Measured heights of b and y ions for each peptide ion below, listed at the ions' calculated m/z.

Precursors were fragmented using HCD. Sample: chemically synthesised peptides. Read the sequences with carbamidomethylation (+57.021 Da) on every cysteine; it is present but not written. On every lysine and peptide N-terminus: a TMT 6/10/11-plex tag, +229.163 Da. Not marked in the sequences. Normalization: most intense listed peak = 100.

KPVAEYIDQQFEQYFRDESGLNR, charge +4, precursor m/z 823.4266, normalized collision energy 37
(175.119,28) y1
(289.162,5) y2
(294.218,55) b1^2
(342.744,5) b2^2
(392.278,29) b3^2
(402.246,3) y3
(427.797,30) b4^2
(459.267,6) y4
(492.318,100) b5^2
(546.299,26) y5
(573.850,85) b6^2
(587.428,33) b1
(628.805,6) y10^2
(630.392,36) b7^2
(675.342,32) y6
(687.905,93) b8^2
(692.834,29) y11^2
(751.935,25) b9^2
(757.355,7) y12^2
(783.549,5) b3
(790.369,14) y7
(815.964,29) b10^2
(830.889,21) y13^2
(854.586,5) b4
(872.788,5) b17^3
(889.498,5) b11^2
(894.919,13) y14^2
(954.019,5) b12^2
(958.948,52) y15^2
(983.629,10) b5
(1016.461,38) y16^2
(1039.529,7) b22^3
(1073.003,15) y17^2
(1146.692,8) b6
(1154.535,14) y18^2
(1219.056,7) y19^2
(1254.575,13) y20^2
(1352.635,29) y22^2
(1374.803,3) b8

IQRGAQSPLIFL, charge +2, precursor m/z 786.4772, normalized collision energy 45
(132.102,8) y1
(279.170,39) y2
(343.254,76) b1
(442.269,56) b6^2
(471.313,37) b2
(485.785,100) b7^2
(534.312,87) b8^2
(590.854,44) b9^2
(627.414,15) b3
(684.435,8) b4
(755.473,17) b5
(883.531,17) b6
(888.519,9) y8
(970.563,31) b7
(1180.700,13) b9

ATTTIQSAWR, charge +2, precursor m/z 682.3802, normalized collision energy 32
(175.119,100) y1
(301.207,72) b1
(361.198,12) y2
(402.255,30) b2
(432.235,11) y3
(503.303,22) b3
(519.267,14) y4
(532.280,2) y9^2
(604.350,62) b4
(647.326,19) y5
(717.434,66) b5
(760.410,18) y6
(845.493,45) b6
(861.458,22) y7
(932.525,38) b7
(962.505,31) y8
(1003.562,56) b8
(1063.553,67) y9
(1189.641,20) b9

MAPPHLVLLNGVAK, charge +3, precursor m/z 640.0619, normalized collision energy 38
(361.211,2) b1
(376.276,12) y1
(382.210,100) b5^2
(432.248,28) b2
(438.752,55) b6^2
(447.313,19) y2
(488.286,30) b7^2
(529.301,11) b3
(544.828,7) b8^2
(546.381,5) y3
(601.370,1) b9^2
(603.403,15) y4
(626.353,2) b4
(658.392,1) b10^2
(717.446,18) y5
(763.412,7) b5
(830.530,12) y6
(876.496,1) b6
(943.614,7) y7
(1042.682,3) y8

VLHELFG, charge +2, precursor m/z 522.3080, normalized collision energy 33
(223.108,9) y2
(329.239,2) b1
(336.192,1) y3
(354.716,100) b4^2
(411.258,39) b5^2
(442.323,10) b2
(484.792,4) b6^2
(579.382,12) b3
(708.424,13) b4
(821.508,4) b5

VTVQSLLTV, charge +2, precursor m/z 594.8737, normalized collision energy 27
(219.134,92) y2
(332.218,8) y3
(529.355,8) b3
(657.413,20) b4
(744.445,60) b5
(857.529,100) b6
(970.613,68) b7

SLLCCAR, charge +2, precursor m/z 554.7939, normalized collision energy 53
(175.119,49) y1
(246.156,11) y2
(317.202,64) b1
(406.187,7) y3
(430.286,100) b2
(543.370,34) b3
(566.217,4) y4
(679.301,4) y5
(703.401,5) b4
(792.385,2) y6

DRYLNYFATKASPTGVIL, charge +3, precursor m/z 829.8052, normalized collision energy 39
(132.102,20) y1
(245.186,59) y2
(251.153,18) b2^2
(345.197,56) b1
(446.248,33) b5^2
(501.298,15) b2
(527.780,38) b6^2
(636.832,41) b8^2
(865.985,75) b10^2
(891.489,25) b5
(901.504,75) b11^2
(945.020,100) b12^2
(1044.070,43) b14^2
(1054.552,16) b6
(1072.581,85) b15^2
(1201.620,11) b7
(1272.657,11) b8

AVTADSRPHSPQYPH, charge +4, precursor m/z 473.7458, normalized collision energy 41
(156.077,100) y1
(253.130,87) y2
(301.207,77) b1
(321.156,24) y5^2
(388.882,4) b9^3
(400.276,68) b2
(416.193,11) y3
(417.893,2) b10^3
(465.764,19) b7^2
(492.930,1) b12^3
(501.323,31) b3
(514.290,18) b8^2
(531.259,2) y14^3
(544.251,5) y4
(572.361,9) b4
(582.820,17) b9^2
(626.336,7) b10^2
(641.304,6) y5
(687.387,47) b5
(738.891,3) b12^2
(774.419,3) b6

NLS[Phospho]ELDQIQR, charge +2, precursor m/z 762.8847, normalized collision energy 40
(175.119,59) y1
(303.178,12) y2
(344.213,64) b1
(416.262,5) y3
(457.297,19) b2
(544.320,100) y4
(659.347,7) y5
(772.431,13) y6
(901.474,26) y7

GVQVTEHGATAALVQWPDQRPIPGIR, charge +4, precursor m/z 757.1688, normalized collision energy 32
(175.119,22) y1
(468.791,78) y8^2
(490.772,33) b7^2
(514.319,11) b3
(519.282,56) b8^2
(554.801,33) b9^2
(605.325,22) b10^2
(613.387,22) b4
(640.843,11) b11^2
(652.414,11) y6
(667.870,11) y11^2
(676.362,44) b12^2
(714.435,22) b5
(728.399,33) y20^3
(731.899,11) y12^2
(732.904,33) b13^2
(781.434,22) y13^2
(782.438,22) b14^2
(837.976,22) y14^2
(843.477,67) b6
(846.468,11) b15^2
(873.494,44) y15^2
(909.013,33) y16^2
(936.574,11) y8
(959.536,56) y17^2
(995.055,33) y18^2
(1023.566,100) y19^2
(1092.095,11) y20^2